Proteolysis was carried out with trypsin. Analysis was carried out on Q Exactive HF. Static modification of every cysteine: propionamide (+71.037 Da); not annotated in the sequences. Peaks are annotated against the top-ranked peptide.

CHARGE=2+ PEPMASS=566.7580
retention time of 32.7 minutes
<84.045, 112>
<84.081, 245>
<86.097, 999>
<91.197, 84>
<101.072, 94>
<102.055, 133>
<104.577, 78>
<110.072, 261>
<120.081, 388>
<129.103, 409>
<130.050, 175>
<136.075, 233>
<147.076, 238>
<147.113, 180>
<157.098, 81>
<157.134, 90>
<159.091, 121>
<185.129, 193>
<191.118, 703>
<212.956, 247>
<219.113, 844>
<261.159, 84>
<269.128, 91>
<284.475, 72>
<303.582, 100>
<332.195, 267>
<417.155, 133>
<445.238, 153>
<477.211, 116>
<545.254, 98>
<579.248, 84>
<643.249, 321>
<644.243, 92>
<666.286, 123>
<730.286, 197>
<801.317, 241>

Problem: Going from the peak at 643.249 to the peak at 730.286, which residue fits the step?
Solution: The gap comes to 87.037. The residue that fits is serine (S), residue mass 87.032.

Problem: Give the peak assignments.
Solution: {"y3": 417.155, "y5": 643.249, "y6": 730.286, "y7": 801.317, "b2": 219.113, "b3": 332.195, "y5-CH4SO": 579.248, "y6-CH4SO": 666.286, "a2": 191.118, "int. LA-CO": 157.134, "int. LA": 185.129, "int. FL": 261.159, "E-H2O immonium": 84.045, "L/I immonium": 86.097, "E immonium": 102.055, "H immonium": 110.072, "F immonium": 120.081}

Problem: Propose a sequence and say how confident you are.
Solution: AFLASPEHM(ox)N
Probability correct: 0.95
Could also be: none close